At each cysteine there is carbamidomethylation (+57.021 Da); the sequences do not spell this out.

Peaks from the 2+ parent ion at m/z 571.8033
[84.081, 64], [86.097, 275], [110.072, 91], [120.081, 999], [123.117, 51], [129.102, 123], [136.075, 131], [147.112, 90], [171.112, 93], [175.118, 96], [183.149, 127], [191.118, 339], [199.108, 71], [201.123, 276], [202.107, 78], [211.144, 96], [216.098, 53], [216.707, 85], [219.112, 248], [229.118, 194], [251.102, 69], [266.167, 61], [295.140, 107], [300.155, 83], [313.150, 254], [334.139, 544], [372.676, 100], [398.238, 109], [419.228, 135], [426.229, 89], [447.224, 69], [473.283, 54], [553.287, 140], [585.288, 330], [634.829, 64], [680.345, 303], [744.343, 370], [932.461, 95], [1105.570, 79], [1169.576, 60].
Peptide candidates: unknown
Measured neutral mass: 1141.592 Da

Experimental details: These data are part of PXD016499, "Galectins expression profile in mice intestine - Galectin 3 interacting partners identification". The sample material stems from Mus musculus. Sample conditions: strain: C57BL/6; material: jejunum enterocytes. The peptides result from digestion with trypsin. Fragmentation type: HCD.